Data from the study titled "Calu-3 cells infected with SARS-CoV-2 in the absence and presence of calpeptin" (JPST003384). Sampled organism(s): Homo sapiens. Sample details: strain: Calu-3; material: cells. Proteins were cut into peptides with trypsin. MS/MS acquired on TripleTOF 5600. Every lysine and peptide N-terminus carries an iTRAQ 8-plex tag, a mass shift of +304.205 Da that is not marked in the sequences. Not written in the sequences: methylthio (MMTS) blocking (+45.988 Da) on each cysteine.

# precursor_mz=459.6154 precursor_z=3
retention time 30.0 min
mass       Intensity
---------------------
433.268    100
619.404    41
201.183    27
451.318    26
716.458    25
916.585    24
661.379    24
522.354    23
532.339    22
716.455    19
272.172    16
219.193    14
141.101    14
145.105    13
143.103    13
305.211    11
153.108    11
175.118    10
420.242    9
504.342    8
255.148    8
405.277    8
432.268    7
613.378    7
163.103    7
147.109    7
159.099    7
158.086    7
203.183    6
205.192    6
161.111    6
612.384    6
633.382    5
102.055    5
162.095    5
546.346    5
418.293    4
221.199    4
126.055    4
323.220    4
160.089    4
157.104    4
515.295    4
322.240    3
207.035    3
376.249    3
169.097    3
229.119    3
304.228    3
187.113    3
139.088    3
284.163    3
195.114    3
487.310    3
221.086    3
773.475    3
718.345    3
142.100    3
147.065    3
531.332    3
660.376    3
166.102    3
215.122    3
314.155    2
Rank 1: QVEPPAK
Confidence: 0.99
PTMs: only the fixed ones
Formula: C48[13C]14H105N15[15N]2O17
Calculated mass: 1375.8285 Da
Mass error: -3.0 ppm
Intensity explained: 50%
Protein match: Elongation factor 1-delta (EEF1D, P29692)
Protein's organism: Homo sapiens
Peak assignments:
immonium E	102.055
int PA-CO	141.101
int PA	169.097
int PP	195.114
int VE	229.119
intact tag	305.211
a1	405.277
b1	433.268
y1	451.318
a2	504.342
y2	522.354
b2	532.339
y3	619.404
a3	633.382
b3	661.379
y4	716.458